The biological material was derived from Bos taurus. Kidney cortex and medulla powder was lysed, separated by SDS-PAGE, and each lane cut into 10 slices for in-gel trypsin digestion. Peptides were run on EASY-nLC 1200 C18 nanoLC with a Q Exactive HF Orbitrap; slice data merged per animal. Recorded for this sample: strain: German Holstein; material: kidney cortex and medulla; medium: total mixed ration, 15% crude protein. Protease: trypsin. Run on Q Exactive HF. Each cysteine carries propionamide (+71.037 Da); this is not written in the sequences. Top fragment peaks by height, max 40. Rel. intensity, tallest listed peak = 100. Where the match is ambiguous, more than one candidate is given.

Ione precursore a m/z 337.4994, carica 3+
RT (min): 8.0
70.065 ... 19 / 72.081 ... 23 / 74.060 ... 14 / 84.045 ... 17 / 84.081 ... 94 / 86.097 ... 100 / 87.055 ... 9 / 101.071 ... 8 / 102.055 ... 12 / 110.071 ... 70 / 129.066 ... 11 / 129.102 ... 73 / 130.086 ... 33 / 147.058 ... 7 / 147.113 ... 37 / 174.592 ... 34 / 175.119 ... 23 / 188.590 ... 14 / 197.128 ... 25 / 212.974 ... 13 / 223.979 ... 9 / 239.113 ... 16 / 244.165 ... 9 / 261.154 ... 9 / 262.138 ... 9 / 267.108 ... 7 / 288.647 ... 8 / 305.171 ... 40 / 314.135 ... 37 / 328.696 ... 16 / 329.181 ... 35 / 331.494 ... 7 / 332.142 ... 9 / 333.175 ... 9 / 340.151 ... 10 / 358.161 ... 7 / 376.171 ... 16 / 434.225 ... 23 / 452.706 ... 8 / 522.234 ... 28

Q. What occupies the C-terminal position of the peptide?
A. The residue is lysine (K).

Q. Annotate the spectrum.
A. y1 (147.113), y1++ (74.060), y2 (261.154), y4 (522.234), b2 (239.113), b3 (376.171), b3++ (188.590), b5++ (288.647), y1-H2O (129.102), y1-NH3 (130.086), b3-H2O (358.161), p-H2O+++ (331.494), imm K-NH3 (84.081), imm L/I (86.097), imm N (87.055), imm H (110.071)

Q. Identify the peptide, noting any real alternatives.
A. HTHLSCNK
Probability: 99%

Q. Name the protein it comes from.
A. Complement factor I (CFI, A0A3Q1MIF4), residues 77 to 84.